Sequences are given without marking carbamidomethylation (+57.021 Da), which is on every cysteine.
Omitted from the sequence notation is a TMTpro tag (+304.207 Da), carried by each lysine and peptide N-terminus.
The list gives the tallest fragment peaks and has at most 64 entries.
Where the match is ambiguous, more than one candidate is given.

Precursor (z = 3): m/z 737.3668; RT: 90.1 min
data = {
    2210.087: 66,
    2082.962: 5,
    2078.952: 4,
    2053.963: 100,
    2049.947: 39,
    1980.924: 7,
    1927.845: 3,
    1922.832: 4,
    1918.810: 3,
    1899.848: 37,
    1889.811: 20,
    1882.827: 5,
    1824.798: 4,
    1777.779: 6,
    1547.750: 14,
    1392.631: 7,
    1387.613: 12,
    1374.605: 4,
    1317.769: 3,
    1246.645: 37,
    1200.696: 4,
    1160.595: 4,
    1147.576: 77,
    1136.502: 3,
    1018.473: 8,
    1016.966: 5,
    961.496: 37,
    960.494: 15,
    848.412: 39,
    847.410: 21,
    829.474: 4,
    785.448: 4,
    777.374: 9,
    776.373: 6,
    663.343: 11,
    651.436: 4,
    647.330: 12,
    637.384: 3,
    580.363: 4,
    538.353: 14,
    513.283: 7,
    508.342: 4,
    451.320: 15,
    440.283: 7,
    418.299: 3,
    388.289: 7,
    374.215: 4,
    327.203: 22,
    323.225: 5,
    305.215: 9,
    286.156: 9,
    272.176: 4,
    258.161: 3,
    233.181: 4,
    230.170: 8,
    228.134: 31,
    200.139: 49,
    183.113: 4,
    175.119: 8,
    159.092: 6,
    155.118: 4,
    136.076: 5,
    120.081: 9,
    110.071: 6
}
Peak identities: imm. W = 159.09 | whole tag = 305.22 | y1 = 451.32 | y2 = 580.36 | y3 = 637.38 | b3 = 663.34 | y7 = 1136.50 | y11 = 1547.75 | p = 2210.09
Sequence: GWDQGLLGMCEGEK with a sodium ion in place of a proton (+21.982 Da) (unlocalised)
Assignment confidence: 0.40
Neutral mass: 2209.079 Da

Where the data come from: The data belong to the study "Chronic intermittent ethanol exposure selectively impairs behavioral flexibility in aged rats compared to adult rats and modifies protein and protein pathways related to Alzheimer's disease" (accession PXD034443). Sampled organism(s): Rattus norvegicus. Recorded for this sample: material: hippocampus; time: young adult (8 weeks old at start); tmt mix: ethanol gavage and water gavage rats; fraction: 2. The digest was prepared with trypsin. Instrument: Q Exactive HF.